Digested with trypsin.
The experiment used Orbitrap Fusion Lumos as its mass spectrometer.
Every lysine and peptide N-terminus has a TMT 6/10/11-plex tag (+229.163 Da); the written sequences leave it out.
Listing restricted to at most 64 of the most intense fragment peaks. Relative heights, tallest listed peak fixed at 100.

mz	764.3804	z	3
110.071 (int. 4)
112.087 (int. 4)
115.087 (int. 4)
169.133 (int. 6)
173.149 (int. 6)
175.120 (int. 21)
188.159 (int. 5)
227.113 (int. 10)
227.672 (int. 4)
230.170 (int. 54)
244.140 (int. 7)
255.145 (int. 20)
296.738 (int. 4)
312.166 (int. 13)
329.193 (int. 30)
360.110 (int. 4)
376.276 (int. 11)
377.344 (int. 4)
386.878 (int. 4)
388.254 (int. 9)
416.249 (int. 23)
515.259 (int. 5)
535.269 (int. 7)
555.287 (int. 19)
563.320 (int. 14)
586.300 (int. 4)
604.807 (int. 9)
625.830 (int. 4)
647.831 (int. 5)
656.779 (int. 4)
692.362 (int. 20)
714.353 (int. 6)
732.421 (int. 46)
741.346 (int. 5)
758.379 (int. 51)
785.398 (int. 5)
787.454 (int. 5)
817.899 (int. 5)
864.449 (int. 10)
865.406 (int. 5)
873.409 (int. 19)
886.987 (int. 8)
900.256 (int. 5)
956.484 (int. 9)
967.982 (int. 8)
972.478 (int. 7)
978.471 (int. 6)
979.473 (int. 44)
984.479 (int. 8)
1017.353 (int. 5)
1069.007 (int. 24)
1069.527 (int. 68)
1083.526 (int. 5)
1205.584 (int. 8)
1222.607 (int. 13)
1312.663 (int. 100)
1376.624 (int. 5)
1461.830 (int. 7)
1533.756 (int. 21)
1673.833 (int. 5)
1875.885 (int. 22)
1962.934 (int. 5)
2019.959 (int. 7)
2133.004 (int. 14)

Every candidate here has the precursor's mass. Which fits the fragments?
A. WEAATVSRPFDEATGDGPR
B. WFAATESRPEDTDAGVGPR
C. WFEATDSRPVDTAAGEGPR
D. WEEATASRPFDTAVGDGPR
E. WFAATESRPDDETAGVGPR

Best fit: C
Matched b and y fragment ions: 6 for A, 7 for B, 22 for C, 6 for D and 8 for E.

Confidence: secure, 99%
Ions assigned:
mz,ion
1312.66,y13
1069.53,y11
230.17,intact tag
758.38,y8
979.47,b6
329.19,y3
416.25,b1
1875.89,y18
1533.76,b11
175.12,y1
692.36,b3
255.15,y2-17
873.41,y9
563.32,b2
312.17,y3-17
1222.61,b8
864.45,b5
604.81,y12-17^2
388.25,a1
1205.58,b8-17
2019.96,b17
535.27,y11^2
244.14,int. SR
972.48,y10
714.35,y14^2
515.26,y5
1962.93,b16
647.83,y13-18^2
741.35,y8-17
817.90,b12^2
586.30,y6
112.09,imm R-17